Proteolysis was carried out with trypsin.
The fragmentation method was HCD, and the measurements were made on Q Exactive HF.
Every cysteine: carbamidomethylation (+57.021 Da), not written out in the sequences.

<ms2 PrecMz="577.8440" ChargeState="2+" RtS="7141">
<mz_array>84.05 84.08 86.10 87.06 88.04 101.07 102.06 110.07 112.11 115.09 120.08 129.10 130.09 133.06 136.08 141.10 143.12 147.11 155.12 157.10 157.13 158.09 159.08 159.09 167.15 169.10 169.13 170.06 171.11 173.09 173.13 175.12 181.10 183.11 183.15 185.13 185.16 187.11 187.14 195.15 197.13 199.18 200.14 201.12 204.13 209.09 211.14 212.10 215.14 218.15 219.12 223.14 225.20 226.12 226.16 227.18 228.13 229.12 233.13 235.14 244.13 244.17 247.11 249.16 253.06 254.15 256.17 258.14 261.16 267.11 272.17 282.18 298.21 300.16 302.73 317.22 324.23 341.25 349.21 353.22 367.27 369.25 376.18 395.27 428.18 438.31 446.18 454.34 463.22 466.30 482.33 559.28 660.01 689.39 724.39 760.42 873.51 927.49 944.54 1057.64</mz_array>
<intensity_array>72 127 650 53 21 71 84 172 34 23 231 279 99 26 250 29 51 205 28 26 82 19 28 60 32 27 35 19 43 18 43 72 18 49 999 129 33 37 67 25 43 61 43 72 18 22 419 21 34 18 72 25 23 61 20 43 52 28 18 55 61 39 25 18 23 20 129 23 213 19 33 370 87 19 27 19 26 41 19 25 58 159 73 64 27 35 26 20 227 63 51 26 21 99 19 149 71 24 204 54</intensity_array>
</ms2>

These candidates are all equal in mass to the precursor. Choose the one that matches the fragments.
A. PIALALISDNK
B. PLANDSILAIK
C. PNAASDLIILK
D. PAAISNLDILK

A (PIALALISDNK). Matches (b and y ions) = 13 for A, 6 for B, 3 for C and 4 for D.

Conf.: confident, 99%
Labelled peaks:
84.08: imm(K-NH3)
86.10: imm(L/I)
87.06: imm(N)
88.04: imm(D)
129.10: y1-H2O
130.09: y1-NH3
147.11: y1
157.13: IA-CO internal
173.13: IS-CO internal
183.11: IS-H2O internal
183.15: a2
185.13: IA internal
199.18: LI-CO internal
201.12: IS internal
211.14: b2
227.18: LI internal
244.13: y2-NH3
256.17: ALA internal
261.16: y2
282.18: b3
298.21: IAL internal
367.27: a4
369.25: IALA internal
376.18: y3
395.27: b4
438.31: a5
446.18: y4-NH3
463.22: y4
466.30: b5
559.28: y5-NH3
689.39: y6
760.42: y7
873.51: y8
944.54: y9
1057.64: y10